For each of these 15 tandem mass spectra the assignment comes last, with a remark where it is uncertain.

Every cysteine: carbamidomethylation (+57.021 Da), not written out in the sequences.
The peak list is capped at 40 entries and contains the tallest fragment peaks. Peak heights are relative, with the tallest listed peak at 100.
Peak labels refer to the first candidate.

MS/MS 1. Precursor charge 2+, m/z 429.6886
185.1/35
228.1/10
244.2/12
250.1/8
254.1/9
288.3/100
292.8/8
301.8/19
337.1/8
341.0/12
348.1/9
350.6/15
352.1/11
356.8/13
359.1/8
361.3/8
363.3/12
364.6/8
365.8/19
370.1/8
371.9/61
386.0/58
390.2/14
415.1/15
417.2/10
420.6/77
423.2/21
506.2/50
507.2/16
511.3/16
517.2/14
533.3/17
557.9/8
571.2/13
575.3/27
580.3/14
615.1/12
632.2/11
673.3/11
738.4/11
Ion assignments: -
Rank 1: not identified

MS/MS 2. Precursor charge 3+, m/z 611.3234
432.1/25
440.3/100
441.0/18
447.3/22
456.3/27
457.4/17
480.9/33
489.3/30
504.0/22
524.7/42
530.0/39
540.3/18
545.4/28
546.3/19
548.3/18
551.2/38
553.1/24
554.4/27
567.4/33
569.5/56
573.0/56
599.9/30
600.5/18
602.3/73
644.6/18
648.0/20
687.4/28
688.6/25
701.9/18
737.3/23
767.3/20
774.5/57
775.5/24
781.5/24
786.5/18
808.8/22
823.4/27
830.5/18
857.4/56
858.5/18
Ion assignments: 432.1 (y4+ or y13+++), 456.3 (y9++), 480.9 (b9-H3PO4++), 530.0 (b9++), 540.3 (b5-H3PO4+), 545.4 (y5+), 548.3 (y11++), 644.6 (b12++), 687.4 (y7+), 737.3 (b6+), 774.5 (y8+), 775.5 (y8+ isotope), 823.4 (b8-H3PO4+)
Rank 1: SRQS(+79.97)VVALHSAALVASR
Probability: 0.50
Lower-ranked matches: S(+79.97)RQSVVALHSAALVASR - 0.45

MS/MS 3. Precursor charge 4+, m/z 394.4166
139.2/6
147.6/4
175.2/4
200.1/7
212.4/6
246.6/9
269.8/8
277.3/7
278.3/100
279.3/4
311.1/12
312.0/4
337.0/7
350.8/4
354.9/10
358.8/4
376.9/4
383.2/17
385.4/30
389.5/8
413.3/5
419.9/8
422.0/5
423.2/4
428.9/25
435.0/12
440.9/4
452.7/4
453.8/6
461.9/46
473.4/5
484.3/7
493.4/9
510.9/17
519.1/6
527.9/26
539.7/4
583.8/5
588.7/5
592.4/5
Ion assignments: 175.2 (y1+), 246.6 (b4-H3PO4++), 278.3 (y4++), 311.1 (b5-H3PO4++), 419.9 (y7-H2O++), 428.9 (y7++), 461.9 (b8-H3PO4++), 493.4 (y8++), 510.9 (b8++), 527.9 (y9-H3PO4++), 592.4 (y10-H3PO4++)
Rank 1: RHES(+79.97)EEGDSHRR
Probability: 0.95

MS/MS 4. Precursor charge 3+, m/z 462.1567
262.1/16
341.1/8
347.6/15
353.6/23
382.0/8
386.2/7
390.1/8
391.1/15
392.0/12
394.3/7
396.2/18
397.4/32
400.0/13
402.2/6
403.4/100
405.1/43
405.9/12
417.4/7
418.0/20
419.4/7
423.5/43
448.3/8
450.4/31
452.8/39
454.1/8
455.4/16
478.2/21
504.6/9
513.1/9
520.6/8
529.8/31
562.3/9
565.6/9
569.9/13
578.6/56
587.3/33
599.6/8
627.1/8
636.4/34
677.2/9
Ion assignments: -
Rank 1: unassigned

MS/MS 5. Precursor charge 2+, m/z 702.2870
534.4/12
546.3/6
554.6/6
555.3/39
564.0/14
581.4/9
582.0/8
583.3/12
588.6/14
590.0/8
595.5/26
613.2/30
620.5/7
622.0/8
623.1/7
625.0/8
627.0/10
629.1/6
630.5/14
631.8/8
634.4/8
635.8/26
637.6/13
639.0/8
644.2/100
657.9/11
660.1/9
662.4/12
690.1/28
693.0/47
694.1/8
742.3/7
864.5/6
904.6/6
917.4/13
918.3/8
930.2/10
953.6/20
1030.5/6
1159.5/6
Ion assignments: 627.0 (b5+), 644.2 (b6-H3PO4+), 662.4 (y6+), 693.0 (parent-H2O++), 742.3 (b6+), 864.5 (y8+), 917.4 (b9-H3PO4+), 918.3 (b9-H3PO4+ isotope), 1030.5 (b10-H3PO4+), 1159.5 (b11-H3PO4+)
Rank 1: S(+79.97)RSESDASDIEK
Probability: 0.55
Lower-ranked matches: SRS(+79.97)ESDASDIEK - 0.30; SRSES(+79.97)DASDIEK - 0.10

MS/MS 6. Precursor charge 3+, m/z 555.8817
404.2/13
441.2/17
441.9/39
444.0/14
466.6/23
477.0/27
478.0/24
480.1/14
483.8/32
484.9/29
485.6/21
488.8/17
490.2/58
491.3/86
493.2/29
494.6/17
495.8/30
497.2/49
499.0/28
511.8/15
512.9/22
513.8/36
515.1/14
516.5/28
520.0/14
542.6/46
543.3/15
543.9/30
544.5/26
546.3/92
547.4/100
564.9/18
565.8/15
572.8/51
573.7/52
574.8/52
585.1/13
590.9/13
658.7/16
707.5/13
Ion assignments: -
Rank 1: not identified

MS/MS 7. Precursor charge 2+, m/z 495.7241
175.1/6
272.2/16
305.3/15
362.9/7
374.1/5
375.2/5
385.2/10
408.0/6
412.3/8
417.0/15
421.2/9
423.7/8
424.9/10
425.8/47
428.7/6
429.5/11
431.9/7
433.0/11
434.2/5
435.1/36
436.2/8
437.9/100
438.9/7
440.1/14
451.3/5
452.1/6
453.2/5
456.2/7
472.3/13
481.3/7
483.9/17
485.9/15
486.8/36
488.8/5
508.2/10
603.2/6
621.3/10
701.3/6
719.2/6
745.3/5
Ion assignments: 175.1 (y1+), 272.2 (y2+), 305.3 (y5++), 362.9 (y6++), 385.2 (y3+), 412.3 (y7++), 421.2 (b4-H3PO4+), 472.3 (y4+), 486.8 (parent-H2O++), 508.2 (b5-H3PO4+), 621.3 (b6-H3PO4+), 701.3 (b6-H2O+), 719.2 (b6+)
Rank 1: S(+79.97)VDHSIPR
Probability: 0.90

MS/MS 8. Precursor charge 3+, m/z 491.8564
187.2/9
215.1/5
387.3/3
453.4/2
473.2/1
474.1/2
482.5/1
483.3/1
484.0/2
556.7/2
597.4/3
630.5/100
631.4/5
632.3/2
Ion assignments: -
Rank 1: unidentified

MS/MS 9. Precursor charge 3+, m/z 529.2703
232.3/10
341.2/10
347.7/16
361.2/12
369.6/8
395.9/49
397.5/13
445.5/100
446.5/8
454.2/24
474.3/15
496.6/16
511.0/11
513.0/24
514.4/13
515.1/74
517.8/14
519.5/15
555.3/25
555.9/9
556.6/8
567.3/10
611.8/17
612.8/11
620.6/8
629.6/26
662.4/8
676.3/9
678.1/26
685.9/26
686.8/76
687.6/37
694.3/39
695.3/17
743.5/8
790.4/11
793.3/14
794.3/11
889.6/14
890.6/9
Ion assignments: -
Rank 1: no peptide assigned

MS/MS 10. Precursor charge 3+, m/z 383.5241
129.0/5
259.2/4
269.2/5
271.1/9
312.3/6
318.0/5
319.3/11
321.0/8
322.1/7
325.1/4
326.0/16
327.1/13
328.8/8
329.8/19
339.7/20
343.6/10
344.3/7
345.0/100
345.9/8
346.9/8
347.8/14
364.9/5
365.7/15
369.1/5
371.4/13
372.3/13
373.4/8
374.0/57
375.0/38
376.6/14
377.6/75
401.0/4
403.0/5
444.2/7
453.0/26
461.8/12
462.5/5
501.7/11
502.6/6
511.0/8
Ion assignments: -
Rank 1: unassigned

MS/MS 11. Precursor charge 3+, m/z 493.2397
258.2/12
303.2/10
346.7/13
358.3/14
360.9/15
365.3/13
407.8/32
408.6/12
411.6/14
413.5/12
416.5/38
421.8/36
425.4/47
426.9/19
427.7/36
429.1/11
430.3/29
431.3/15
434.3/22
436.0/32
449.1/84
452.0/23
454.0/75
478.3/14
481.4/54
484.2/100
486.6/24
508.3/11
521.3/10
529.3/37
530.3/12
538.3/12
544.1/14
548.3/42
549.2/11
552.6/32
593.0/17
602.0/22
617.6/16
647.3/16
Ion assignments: 258.2 (y2-NH3+), 365.3 (b3+), 416.5 (b7++ or b8-H3PO4++), 430.3 (y8++), 434.3 (b4-H2O+), 521.3 (b5-H3PO4+), 548.3 (y5+), 549.2 (y5+ isotope), 617.6 (b12-H3PO4++), 647.3 (y6+)
Rank 1: KHVSS(+79.97)PDVTTAQK
Probability: 0.80
Lower-ranked matches: KHVS(+79.97)SPDVTTAQK - 0.20

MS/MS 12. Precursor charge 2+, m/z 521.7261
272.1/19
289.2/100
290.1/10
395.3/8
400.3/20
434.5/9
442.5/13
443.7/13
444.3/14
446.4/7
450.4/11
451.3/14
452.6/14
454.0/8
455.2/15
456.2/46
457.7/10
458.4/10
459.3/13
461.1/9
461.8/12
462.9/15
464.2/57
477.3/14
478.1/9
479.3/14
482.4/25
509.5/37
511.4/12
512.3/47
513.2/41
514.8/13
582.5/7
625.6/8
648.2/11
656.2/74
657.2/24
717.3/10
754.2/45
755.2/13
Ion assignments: 289.2 (y2+), 395.3 (b3+), 444.3 (b4-H3PO4+), 512.3 (parent-H2O++), 648.2 (y5+), 656.2 (b6-H3PO4+), 657.2 (b6-H3PO4+ isotope), 717.3 (y6-H3PO4+), 754.2 (b6+), 755.2 (b6+ isotope)
Rank 1: ARS(+79.97)FPDNR
Probability: 0.99

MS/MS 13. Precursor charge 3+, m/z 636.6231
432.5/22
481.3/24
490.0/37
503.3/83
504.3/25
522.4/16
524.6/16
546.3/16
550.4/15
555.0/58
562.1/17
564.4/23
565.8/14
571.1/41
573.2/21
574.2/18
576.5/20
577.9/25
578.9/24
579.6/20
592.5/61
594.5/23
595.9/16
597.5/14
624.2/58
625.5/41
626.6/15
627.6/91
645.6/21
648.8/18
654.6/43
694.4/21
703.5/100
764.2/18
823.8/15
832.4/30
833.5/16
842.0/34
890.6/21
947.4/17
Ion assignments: 432.5 (b8-H3PO4++), 481.3 (b8++), 490.0 (b9-H3PO4++), 503.3 (y4+), 504.3 (y4+ isotope), 654.6 (b12-H3PO4++), 694.4 (b12-H2O++), 703.5 (y6+ or b12++), 764.2 (y13++), 832.4 (y7+), 833.5 (y7+ isotope), 842.0 (y14++), 890.6 (y15++), 947.4 (y8+)
Rank 1: KPRPS(+79.97)EADDESLPVCK
Probability: 0.95

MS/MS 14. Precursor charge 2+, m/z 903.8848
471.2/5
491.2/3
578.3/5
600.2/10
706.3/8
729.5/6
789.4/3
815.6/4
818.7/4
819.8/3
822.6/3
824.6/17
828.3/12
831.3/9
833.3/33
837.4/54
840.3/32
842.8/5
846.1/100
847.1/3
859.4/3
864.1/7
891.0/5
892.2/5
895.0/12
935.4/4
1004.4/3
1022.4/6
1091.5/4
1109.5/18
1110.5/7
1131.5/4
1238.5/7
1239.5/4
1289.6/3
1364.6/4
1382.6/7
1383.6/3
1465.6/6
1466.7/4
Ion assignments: 471.2 (b5-H3PO4+), 491.2 (y5+), 578.3 (y6+), 600.2 (b6-H3PO4+), 706.3 (y8+), 789.4 (y9-H2O+), 895.0 (parent-H2O++), 935.4 (y10+), 1004.4 (y11-H2O+), 1022.4 (y11+), 1091.5 (y12-H2O+), 1109.5 (y12+), 1110.5 (y12+ isotope), 1131.5 (b12-H3PO4+), 1238.5 (y13+), 1239.5 (y13+ isotope), 1289.6 (b14-H3PO4+), 1364.6 (y15-H2O+), 1382.6 (y15+), 1383.6 (y15+ isotope), 1465.6 (y16-H2O+)
Rank 1: S(+79.97)RTGSESSQTGASATSGR
Probability: 0.50
Lower-ranked matches: SRTGS(+79.97)ESSQTGASATSGR - 0.25; SRT(+79.97)GSESSQTGASATSGR - 0.20

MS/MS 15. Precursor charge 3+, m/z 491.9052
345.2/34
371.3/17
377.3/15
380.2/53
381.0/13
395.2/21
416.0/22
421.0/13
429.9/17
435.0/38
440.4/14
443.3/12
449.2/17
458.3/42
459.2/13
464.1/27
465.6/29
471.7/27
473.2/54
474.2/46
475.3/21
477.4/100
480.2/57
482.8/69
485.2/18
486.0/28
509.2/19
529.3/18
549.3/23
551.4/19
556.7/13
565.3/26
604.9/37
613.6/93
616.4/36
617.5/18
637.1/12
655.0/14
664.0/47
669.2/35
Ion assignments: -
Rank 1: unknown

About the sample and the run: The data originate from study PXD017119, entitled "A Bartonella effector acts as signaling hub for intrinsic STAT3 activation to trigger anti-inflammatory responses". The sample material stems from Mus musculus. Mass spectrometer: LTQ Orbitrap Elite. Low-resolution MS/MS; allow 0.5 m/z on fragment masses.